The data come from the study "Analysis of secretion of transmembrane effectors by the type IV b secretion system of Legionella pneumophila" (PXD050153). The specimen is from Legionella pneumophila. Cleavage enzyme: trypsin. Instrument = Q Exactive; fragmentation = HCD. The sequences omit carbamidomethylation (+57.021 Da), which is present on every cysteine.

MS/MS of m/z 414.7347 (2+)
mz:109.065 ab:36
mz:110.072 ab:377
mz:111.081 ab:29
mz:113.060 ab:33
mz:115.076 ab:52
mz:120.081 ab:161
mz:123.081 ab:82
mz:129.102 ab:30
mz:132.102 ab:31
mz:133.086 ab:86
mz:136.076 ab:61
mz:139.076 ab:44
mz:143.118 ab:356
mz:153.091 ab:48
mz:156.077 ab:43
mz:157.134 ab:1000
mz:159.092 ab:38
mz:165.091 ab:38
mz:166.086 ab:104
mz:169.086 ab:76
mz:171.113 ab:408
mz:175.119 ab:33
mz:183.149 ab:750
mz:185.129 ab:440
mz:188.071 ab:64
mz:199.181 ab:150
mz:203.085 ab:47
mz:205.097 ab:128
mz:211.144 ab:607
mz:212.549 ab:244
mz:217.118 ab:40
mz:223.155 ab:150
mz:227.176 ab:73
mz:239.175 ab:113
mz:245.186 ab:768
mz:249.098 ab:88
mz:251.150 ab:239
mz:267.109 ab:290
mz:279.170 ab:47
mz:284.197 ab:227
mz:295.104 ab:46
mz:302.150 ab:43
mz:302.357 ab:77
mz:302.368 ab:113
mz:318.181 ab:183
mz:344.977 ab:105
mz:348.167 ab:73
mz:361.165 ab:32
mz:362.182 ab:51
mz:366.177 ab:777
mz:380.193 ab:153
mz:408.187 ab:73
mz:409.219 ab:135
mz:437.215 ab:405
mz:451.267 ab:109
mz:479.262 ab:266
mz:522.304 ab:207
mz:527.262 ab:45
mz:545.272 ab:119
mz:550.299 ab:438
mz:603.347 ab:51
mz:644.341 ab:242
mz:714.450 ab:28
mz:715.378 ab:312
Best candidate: LAVEHIF
Confidence: 95%
Modified residues: none; Formula: C40H61N9O10; Theoretical neutral mass: 827.4541 Da; Precursor mass error: +0.9 ppm; Share of listed intensity explained: 46%; Bonds covered: 5 of 6; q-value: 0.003; From protein: Large ribosomal subunit protein uL23 (rplW, Q5ZYP1); Termini: one end was not made by the enzyme; Order not fixed by the main ion series: E4-H5
Labelled peaks:
mz:109.065 ab:36 <unassigned>
mz:110.072 ab:377 <immonium H>
mz:111.081 ab:29 <unassigned>
mz:113.060 ab:33 <unassigned>
mz:115.076 ab:52 <unassigned>
mz:120.081 ab:161 <immonium F>
mz:123.081 ab:82 <unassigned>
mz:129.102 ab:30 <unassigned>
mz:132.102 ab:31 <unassigned>
mz:133.086 ab:86 <unassigned>
mz:136.076 ab:61 <unassigned>
mz:139.076 ab:44 <unassigned>
mz:143.118 ab:356 <unassigned>
mz:153.091 ab:48 <unassigned>
mz:156.077 ab:43 <unassigned>
mz:157.134 ab:1000 <a2>
mz:159.092 ab:38 <unassigned>
mz:165.091 ab:38 <unassigned>
mz:166.086 ab:104 <y1>
mz:169.086 ab:76 <unassigned>
mz:171.113 ab:408 <unassigned>
mz:175.119 ab:33 <unassigned>
mz:183.149 ab:750 <unassigned>
mz:185.129 ab:440 <b2>
mz:188.071 ab:64 <unassigned>
mz:199.181 ab:150 <unassigned>
mz:203.085 ab:47 <unassigned>
mz:205.097 ab:128 <unassigned>
mz:211.144 ab:607 <unassigned>
mz:212.549 ab:244 <unassigned>
mz:217.118 ab:40 <unassigned>
mz:223.155 ab:150 <unassigned>
mz:227.176 ab:73 <unassigned>
mz:239.175 ab:113 <unassigned>
mz:245.186 ab:768 <unassigned>
mz:249.098 ab:88 <unassigned>
mz:251.150 ab:239 <unassigned>
mz:267.109 ab:290 <unassigned>
mz:279.170 ab:47 <y2>
mz:284.197 ab:227 <b3>
mz:295.104 ab:46 <unassigned>
mz:302.150 ab:43 <unassigned>
mz:302.357 ab:77 <unassigned>
mz:302.368 ab:113 <unassigned>
mz:318.181 ab:183 <unassigned>
mz:344.977 ab:105 <unassigned>
mz:348.167 ab:73 <internal VEH-18>
mz:361.165 ab:32 <unassigned>
mz:362.182 ab:51 <internal EHI-18>
mz:366.177 ab:777 <internal VEH>
mz:380.193 ab:153 <internal EHI>
mz:408.187 ab:73 <unassigned>
mz:409.219 ab:135 <unassigned>
mz:437.215 ab:405 <internal AVEH>
mz:451.267 ab:109 <unassigned>
mz:479.262 ab:266 <internal VEHI>
mz:522.304 ab:207 <a5>
mz:527.262 ab:45 <y4-18>
mz:545.272 ab:119 <y4>
mz:550.299 ab:438 <b5>
mz:603.347 ab:51 <unassigned>
mz:644.341 ab:242 <y5>
mz:714.450 ab:28 <unassigned>
mz:715.378 ab:312 <y6>